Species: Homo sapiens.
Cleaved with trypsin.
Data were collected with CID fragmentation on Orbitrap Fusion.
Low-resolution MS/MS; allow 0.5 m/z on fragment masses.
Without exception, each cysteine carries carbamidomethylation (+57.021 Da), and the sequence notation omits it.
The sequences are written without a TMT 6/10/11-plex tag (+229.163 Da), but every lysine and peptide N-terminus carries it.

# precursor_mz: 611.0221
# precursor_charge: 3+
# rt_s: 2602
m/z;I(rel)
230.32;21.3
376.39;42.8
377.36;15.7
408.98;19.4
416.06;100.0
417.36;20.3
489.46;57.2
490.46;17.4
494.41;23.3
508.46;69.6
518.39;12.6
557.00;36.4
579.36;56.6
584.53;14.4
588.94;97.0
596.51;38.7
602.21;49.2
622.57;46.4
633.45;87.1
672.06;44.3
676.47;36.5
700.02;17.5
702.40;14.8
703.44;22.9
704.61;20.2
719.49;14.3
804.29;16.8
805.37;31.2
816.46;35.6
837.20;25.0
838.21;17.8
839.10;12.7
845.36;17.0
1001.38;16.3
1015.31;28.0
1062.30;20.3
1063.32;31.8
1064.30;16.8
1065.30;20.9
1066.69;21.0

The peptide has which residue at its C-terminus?
Lysine, K.

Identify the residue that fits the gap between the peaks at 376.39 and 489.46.
The gap comes to 113.07. The residue that fits is leucine or isoleucine (L/I), residue mass 113.08.

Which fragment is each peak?
ion	m/z
y1 +K	376.39
y2 +L	489.46
y4 +MV	719.49
y5 +P	816.46
y5 2+	408.98
y7 +GQ	1001.38
b5 2+	416.06
b7 +GQ	1015.31
b7 2+	508.46
b8 2+ +P	557.00
b9 2+ +M	622.57
b10 2+ +V	672.06
y4-NH3	702.40
y1 M+1	377.36
y2 M+1	490.46

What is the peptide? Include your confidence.
LRSEDGQPMVLK
Probability correct: 99%

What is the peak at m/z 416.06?
The peak at m/z 416.06 is the ion b5 2+, which here means the first 5 residues (LRSED), charge 2+.

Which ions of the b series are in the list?
b5, b7, b8, b9 and b10.

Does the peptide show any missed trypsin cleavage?
Yes, 1: after R2.

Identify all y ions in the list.
y1, y2, y4, y5 and y7.